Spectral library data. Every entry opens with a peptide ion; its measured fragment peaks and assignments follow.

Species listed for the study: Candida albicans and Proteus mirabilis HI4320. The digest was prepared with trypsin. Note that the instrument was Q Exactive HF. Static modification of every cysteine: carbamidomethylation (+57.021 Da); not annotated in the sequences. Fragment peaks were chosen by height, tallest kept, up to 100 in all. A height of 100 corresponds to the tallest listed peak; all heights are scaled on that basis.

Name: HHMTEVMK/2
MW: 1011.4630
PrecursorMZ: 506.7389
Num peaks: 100
120.081 18
123.056 7
129.103 92 y1-H2O
130.087 83 y1-NH3
136.076 4
138.066 4
143.082 9
147.113 95 y1
155.093 5
155.118 6
158.093 5
161.092 8
166.062 7
171.076 7
175.119 26
183.113 6
187.144 5
189.087 8
193.109 24
199.180 4
201.123 6
202.108 29
203.122 6
209.140 5
214.109 9
215.085 12
216.069 8
218.150 4
229.118 3
230.105 3
231.096 13
233.096 9
237.135 8
241.110 6
247.130 21 a2
249.098 4
249.124 6
251.151 7
258.099 66
260.089 5
260.143 7 y2-H2O
266.125 11
267.117 12
269.107 52
270.107 6
275.125 100 b2
278.153 56 y2
278.184 5
284.161 11
286.152 5
308.117 9
315.203 4
330.165 14 int TEV
333.175 4
334.136 4
344.128 19 int MTE-H2O
352.142 3 int HMT-H2O
362.138 26 int MTE
362.180 4
364.234 3
370.154 11 int HMT
377.224 16 y3
379.209 4
380.139 3
388.155 52 b3-H2O
406.167 17 b3
433.212 9
438.211 4 y7++
442.278 44
443.220 7
444.212 11
455.177 4
461.208 15 int MTEV
471.206 5
481.187 10
488.256 5 y4-H2O
489.203 9 b4-H2O
499.197 30 int HMTE
563.261 4
570.271 16
580.260 7
592.229 4
598.272 39
601.228 6
602.216 3
607.314 16 y5
608.265 10 a5
618.247 19 b5-H2O
636.256 48 b5
672.325 5
689.320 4
707.329 15 a6
711.374 5
717.314 8 b6-H2O
729.311 6
735.323 24 b6
738.352 24 y6
824.474 4
857.403 3 y7-H2O
875.402 13 y7
Posterior probability: 0.99

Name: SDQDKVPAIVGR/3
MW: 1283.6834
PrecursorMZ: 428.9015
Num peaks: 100
120.081 50
129.103 100
130.087 60
136.076 16
141.066 6
141.102 17
143.118 9
147.113 61
155.081 8
155.118 8
157.061 16
157.133 15
158.092 18 y1-NH3
169.097 22
169.133 8
175.072 11 a2
175.119 45 y1
183.113 16
183.150 6
185.129 12
185.165 25
187.145 36
192.077 6
197.129 8
200.140 13
201.124 22
203.067 10 b2
204.134 10
209.105 12
213.160 14
215.114 14 y2-NH3
215.139 10
218.151 17
223.156 14
226.118 11
226.155 7
228.135 6
232.140 17 y2
233.132 7
234.145 11
240.135 13
244.094 10
244.129 9
244.166 36
251.150 20
256.093 7
258.146 5
267.117 5
269.125 5
275.126 8
282.182 9 int PAI
284.088 5
285.134 8
286.150 5
294.182 5
303.178 6
304.178 8
314.182 9 y3-NH3
322.188 5
331.207 34 y3
347.230 6
357.141 7
370.199 6
416.262 7
422.197 5
433.203 10
444.294 33 y4
446.151 7 b4
454.229 5
468.295 14
470.225 6
470.309 11
513.352 6
515.331 38 y5
532.272 7
541.347 6
566.231 7
570.375 15
581.340 7
598.368 69
605.350 6
606.327 6
607.329 10
612.383 47 y6
617.293 5
625.381 5
626.363 6
627.371 7
643.390 30
645.352 7
671.325 6
673.311 13 b6
678.363 9
683.457 49
711.454 15 y7
726.355 5
742.363 7
752.415 5
754.353 8
758.418 6
Posterior probability: 0.99

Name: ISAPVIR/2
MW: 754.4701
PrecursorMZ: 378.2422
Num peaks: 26
120.081 21
129.102 10
134.813 9
136.075 9
137.486 9
140.082 12
158.093 11 y1-NH3
173.128 64 a2
175.119 61 y1
183.113 11 b2-H2O
185.128 13
201.124 43 b2
212.141 12
218.678 11
255.145 97
272.170 50
275.122 9
288.204 37 y2
319.108 10
364.179 9
371.238 22
372.139 11
442.277 100
444.290 9
555.360 55 y5
642.394 93 y6
Posterior probability: 0.95

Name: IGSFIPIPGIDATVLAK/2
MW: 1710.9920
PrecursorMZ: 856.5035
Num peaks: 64
120.081 100 Imm-F
121.807 5
129.102 11 y1-H2O
136.075 13
143.118 9 a2
145.060 6
147.112 12 y1
152.846 5
154.159 8
155.081 12
169.097 9
171.113 26 b2
173.092 8
175.118 11
183.149 27
189.101 7
194.755 6
199.179 17
201.086 11
207.112 14
211.143 14
218.496 8
227.174 7
233.164 21
235.108 9
239.175 13
240.133 36 b3-H2O
242.149 9
258.110 9
258.144 31 b3
261.160 7
268.164 11 int IPG
274.118 44 int GSF-H2O
292.130 32 int GSF
292.161 7
302.818 13
326.207 13
359.207 31
377.219 40 a4
377.264 7
383.189 29 int PGID
385.254 11
387.202 32 b4-H2O
387.250 6
405.213 24 b4
430.301 10 y4
454.227 20 int PGIDA
472.289 12
473.278 9
478.301 8 int PIPGI
490.305 14
537.264 19
555.279 6 int PGIDAT
602.383 15 y6
626.344 6
636.331 23
654.346 16
717.405 7 y7
767.425 15
839.434 7
846.462 8
984.574 45 y10
1095.144 8
1194.700 24 y12
Posterior probability: 0.99